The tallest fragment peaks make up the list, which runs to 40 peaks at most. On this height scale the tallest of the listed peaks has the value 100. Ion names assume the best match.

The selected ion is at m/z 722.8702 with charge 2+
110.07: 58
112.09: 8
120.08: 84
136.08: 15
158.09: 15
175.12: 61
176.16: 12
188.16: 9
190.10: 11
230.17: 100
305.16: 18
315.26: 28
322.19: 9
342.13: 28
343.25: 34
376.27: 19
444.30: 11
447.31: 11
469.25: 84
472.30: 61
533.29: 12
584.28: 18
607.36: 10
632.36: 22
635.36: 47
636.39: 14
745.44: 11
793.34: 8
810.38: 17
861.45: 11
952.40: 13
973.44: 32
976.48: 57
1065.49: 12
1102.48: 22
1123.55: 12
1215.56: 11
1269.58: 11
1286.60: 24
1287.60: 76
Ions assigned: 230.17: intact tag, 120.08: Imm-F, 469.25: y3, 175.12: y1, 472.30: b2, 976.48: b6, 635.36: b3, 343.25: b1, 973.44: y7, 315.26: a1, 342.13: int. PED, 1102.48: y8, 305.16: y2-NH3, 584.28: y4, 810.38: y6, 158.09: y1-NH3, 136.08: Imm-Y, 1123.55: b7, 444.30: a2, 861.45: b5, 607.36: a3, 322.19: y2, 112.09: Imm-R-NH3, 793.34: y6-NH3
Match: [TMT6plex]-IEYPEDFFR, probability 99%
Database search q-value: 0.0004; Protein: Small ribosomal subunit protein mS23 conserved domain-containing protein (NEMVEDRAFT_v1g244775, A7SET5); Taxon: Nematostella vectensis

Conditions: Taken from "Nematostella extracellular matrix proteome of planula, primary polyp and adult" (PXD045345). Species: Nematostella vectensis. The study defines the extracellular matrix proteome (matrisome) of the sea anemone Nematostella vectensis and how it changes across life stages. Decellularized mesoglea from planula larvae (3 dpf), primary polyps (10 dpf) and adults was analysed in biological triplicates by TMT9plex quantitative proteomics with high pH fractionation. Conditions of this sample: material: decellularized mesoglea (extracellular matrix). Proteolytic enzyme: trypsin. Spectra from Q Exactive.